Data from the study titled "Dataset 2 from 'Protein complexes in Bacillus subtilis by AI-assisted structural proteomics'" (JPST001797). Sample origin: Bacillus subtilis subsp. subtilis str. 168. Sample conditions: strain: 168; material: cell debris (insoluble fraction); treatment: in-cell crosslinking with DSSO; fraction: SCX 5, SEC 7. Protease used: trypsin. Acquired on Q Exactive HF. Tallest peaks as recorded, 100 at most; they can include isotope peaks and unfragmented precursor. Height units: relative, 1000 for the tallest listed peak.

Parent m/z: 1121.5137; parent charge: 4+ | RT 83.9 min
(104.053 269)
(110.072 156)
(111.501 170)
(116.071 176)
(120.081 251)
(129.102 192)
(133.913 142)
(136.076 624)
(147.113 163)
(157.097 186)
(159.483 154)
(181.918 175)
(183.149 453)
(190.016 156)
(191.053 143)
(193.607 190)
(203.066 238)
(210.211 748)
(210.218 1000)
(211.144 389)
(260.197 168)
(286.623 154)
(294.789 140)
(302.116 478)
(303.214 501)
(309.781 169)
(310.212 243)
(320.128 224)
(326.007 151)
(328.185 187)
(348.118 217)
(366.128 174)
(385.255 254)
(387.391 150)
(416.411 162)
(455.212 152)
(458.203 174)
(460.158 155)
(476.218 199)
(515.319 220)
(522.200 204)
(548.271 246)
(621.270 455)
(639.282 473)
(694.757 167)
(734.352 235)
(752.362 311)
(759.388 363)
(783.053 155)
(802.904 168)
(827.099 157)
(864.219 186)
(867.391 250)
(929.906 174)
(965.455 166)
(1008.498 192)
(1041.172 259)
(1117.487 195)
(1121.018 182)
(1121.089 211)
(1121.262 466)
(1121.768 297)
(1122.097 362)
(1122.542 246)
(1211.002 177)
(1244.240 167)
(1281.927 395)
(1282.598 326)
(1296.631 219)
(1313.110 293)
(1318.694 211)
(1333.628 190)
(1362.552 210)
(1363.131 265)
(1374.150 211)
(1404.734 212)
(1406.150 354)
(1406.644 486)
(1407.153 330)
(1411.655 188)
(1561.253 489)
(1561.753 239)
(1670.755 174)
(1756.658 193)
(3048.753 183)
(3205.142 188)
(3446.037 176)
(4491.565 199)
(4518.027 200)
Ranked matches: {"TSMYGVLDYSDEPLVSTDYN(+0.98)TNPHSAVIDGLTTM(+15.99)VMEDRK selected as M+1": "low", "TSMYGVLDYSDEPLVSTDYNTN(+0.98)PHSAVIDGLTTM(+15.99)VMEDRK selected as M+1": "very low", "TSMYGVLDYSDEPLVSTDYNTNPHSAVIDGLTTMVM(+15.99)EDRK selected as M+2": "very low"}
Source protein: Glyceraldehyde-3-phosphate dehydrogenase 2 (gapB, O34425); Protein's organism: Bacillus subtilis; Observed mass: 4482.026 Da (M+1 peak)
Matched peaks for the leading candidate:
- imm. M, 104.053
- imm. H, 110.072
- y1-H2O, 129.102
- imm. Y, 136.076
- y1, 147.113
- b3-H2O, 302.116
- y2, 303.214
- int PLV, 310.212
- b3, 320.128
- int VLD, 328.185
- int DYS-H2O, 348.118
- int DYS, 366.128
- int DEPL, 455.212
- b5-H2O, 522.200
- b6-H2O, 621.270
- b6, 639.282
- b7-H2O, 734.352
- b7, 752.362
- y6-H2O, 759.388
- b8, 867.391
- y18 2+, 1008.498
- y28 3+, 1041.172
- b10, 1117.487
- p 4+, 1121.262
- y33 3+, 1244.240
- y34 3+, 1281.927
- y11, 1296.631
- y24 2+, 1363.131
- y12, 1411.655
- y28 2+, 1561.253
- y28 2+ isotope, 1561.753
- b15, 1670.755